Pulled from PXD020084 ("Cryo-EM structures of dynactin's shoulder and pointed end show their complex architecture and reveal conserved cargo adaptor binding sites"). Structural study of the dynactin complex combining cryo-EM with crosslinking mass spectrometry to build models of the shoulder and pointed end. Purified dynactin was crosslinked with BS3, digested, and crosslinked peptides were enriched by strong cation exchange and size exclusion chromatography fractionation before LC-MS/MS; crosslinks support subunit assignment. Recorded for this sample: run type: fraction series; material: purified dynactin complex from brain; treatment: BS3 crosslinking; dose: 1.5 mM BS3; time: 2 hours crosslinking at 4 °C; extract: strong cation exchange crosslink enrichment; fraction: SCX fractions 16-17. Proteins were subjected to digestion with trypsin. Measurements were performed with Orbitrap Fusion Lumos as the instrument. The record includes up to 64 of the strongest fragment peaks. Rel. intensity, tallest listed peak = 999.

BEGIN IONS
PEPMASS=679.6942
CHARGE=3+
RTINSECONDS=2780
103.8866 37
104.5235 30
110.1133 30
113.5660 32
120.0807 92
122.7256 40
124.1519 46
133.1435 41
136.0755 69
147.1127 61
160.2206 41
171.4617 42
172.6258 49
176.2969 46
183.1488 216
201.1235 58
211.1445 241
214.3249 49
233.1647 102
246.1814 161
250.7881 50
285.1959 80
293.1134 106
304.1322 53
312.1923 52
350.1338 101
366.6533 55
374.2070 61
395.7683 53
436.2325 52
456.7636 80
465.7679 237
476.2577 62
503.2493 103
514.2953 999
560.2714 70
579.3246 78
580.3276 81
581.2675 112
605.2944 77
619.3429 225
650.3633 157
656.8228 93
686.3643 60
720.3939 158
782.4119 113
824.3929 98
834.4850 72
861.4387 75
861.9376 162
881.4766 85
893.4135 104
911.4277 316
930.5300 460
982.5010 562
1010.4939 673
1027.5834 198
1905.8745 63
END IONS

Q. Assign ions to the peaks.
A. {"imm. F": 120.0807, "imm. Y": 136.0755, "y1": 147.1127, "PL-CO internal": 183.1488, "PL internal": 211.1445, "a2": 233.1647, "y2": 246.1814, "PLT internal": 312.1923, "y8-H2O 2+": 456.7636, "y8 2+": 465.7679, "y9 2+": 514.2953, "b4": 580.3276, "y5": 619.3429, "y6": 720.3939, "b6": 824.3929, "b7-H2O": 893.4135, "b7": 911.4277, "y8": 930.5300, "a8": 982.5010, "b8": 1010.4939, "y9": 1027.5834}

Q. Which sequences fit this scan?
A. FIYRDESVPPLTPFEVK
Assignment confidence: almost certain, 99%

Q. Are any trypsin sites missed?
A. No cut occurred after R4, so the count is 1.

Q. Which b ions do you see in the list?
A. b4, b6, b7 and b8.